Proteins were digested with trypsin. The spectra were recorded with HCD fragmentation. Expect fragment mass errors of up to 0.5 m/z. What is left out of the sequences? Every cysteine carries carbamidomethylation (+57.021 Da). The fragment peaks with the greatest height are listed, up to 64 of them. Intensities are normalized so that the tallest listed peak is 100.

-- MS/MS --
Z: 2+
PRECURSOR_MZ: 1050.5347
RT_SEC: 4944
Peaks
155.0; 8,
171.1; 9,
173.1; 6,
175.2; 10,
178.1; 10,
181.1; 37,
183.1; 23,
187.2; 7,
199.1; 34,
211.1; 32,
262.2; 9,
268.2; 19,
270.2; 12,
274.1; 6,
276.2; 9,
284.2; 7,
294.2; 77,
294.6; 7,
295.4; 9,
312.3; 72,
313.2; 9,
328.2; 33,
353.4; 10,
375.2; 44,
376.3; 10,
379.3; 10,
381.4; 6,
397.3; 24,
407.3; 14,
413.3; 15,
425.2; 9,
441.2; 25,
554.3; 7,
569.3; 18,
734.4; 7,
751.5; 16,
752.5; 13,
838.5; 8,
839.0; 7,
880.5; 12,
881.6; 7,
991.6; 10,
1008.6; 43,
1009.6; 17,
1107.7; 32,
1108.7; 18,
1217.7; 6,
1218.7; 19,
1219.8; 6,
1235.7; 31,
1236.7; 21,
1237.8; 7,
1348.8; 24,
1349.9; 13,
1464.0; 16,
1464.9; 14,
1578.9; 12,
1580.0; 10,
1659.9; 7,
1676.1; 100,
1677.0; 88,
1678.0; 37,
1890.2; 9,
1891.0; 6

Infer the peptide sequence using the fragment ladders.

Precursor: m/z 1050.5347; charge: 2+; neutral mass: 2099.055 Da.

y series, C-terminal residue first, counted from water plus a proton (19.018):
y1 175.2: +156.2 = R
y2 262.2: +87.0 = S
y3 375.2: +113.0 = L/I
y(n) 751.5: +376.3 = a gap that this step does not resolve
y(n) 880.5: +129.0 = E
y(n) 1008.6: +128.1 = K/Q
y(n) 1107.7: +99.1 = V
y(n) 1235.7: +128.0 = K/Q
y(n) 1348.8: +113.1 = L/I
y(n) 1578.9: +230.1 = a gap consistent with D + D, or E + T, or M + V
y(n) 1676.1: +97.2 = P
y(n) 1890.2: +214.1 = a gap consistent with D + V, or L/I + T
Between the last y ion and the whole peptide (MH+): 209.9 = a gap consistent with L/I + P

b series, read from the N-terminus, beginning at a proton (1.007):
b2 211.1: +210.1 = a gap consistent with L/I + P
b3 312.3: +101.2 = T
b(n) 752.5: +440.2 = a gap that this step does not resolve

b 312.3 plus y 1676.1 differs from the neutral mass plus two protons by 112.7 = L/I

Partial sequence: [gap 210.1]TLP[gap 230.1]L(K/Q)V(K/Q)E[gap 376.3]LSR. Any L could be I.

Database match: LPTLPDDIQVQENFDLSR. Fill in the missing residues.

Gap 210.1 -> LP (210.137)
Gap 230.1 -> DD (230.054)
Gap 376.3 -> NFD (376.138)
The peptide's calculated mass is 2099.053 Da.

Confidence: very strong, 99%
Ions assigned:
1676.1 → y14
1677.0 → y14 M+1
294.2 → b3-H2O
312.3 → b3
375.2 → y3
1008.6 → y8
211.1 → b2
1107.7 → y9
1235.7 → y10
397.3 → a4
1348.8 → y11
183.1 → a2
1236.7 → y10 M+1
1218.7 → y10-NH3
1108.7 → y9 M+1
1009.6 → y8 M+1
751.5 → y6
1464.0 → b13 or y12
407.3 → b4-H2O
752.5 → b7
1578.9 → y13
880.5 → y7
376.3 → y3 M+1
991.6 → y8-NH3
1580.0 → y13 M+1
175.2 → y1
262.2 → y2
1890.2 → y16
838.5 → y14(2+)
554.3 → y9(2+)
284.2 → a3
881.6 → y7 M+1
1219.8 → y10-NH3 M+1
1891.0 → y16 M+1
1217.7 → y10-H2O